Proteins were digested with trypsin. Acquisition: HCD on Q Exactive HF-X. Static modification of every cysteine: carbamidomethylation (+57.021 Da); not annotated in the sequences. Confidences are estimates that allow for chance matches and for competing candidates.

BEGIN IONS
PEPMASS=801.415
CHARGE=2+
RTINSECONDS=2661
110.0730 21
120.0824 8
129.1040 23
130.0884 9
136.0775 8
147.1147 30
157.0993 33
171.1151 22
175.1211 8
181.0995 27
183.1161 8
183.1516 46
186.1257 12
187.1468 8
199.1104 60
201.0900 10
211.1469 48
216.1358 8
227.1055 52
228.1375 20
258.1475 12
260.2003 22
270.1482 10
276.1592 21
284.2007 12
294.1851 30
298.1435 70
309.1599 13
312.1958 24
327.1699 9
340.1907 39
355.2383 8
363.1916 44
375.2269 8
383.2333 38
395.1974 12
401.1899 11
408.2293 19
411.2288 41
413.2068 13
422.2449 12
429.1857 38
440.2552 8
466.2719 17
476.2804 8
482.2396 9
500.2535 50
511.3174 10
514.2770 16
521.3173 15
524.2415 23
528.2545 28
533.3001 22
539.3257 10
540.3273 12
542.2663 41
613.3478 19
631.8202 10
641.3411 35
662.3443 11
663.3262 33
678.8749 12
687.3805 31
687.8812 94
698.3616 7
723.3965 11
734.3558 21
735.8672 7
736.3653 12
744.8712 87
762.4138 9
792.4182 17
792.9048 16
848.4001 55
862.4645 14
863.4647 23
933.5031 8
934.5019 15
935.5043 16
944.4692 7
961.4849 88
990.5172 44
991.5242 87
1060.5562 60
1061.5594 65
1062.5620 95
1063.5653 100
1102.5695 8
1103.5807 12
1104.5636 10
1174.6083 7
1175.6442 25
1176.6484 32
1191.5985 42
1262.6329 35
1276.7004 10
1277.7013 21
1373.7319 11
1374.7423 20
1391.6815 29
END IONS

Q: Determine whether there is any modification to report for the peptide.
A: No reportable modification.

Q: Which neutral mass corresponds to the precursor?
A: Result 1600.815 Da; calc: (m/z − 1.00728) × 2.

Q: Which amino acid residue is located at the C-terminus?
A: The residue is lysine (K).

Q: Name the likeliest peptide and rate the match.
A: LPEAMVLNAYHSEK, high, 99%

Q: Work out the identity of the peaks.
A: y8 (961.4849), y13++ (744.8712), int(PEA) (298.1435), y9 (1060.5562), y7 (848.4001), y4 (500.2535), b2 (211.1469), a2 (183.1516), y3 (363.1916), y10 (1191.5985), b5 (542.2663), b4 (411.2288), b3 (340.1907), a4 (383.2333), int(PEAM) (429.1857), b6 (641.3411), y11 (1262.6329), y1 (147.1147), y12 (1391.6815), int(PEAMV) (528.2545), a3 (312.1958), y1-H2O (129.1040), imm. H (110.0730), y6 (734.3558), y2 (276.1592), a6 (613.3478), a5 (514.2770), prec-NH3++ (792.9048), y13-H2O++ isotope (736.3653), y2-H2O (258.1475), b10 isotope (1103.5807), y11++ (631.8202), y1-NH3 (130.0884), y4-H2O (482.2396), b10 (1102.5695), imm. Y (136.0775), y13-H2O++ (735.8672)
Looks chimeric with: VGAPTIAGATVEGTVEK (2+), giving b2 (157.0993), b3 (228.1375), y3 (375.2269), y4 (476.2804), y5 (533.3001), b6 (539.3257), y6 (662.3443), y8 (862.4645), y9 (933.5031), y10 (990.5172), y11 (1061.5594)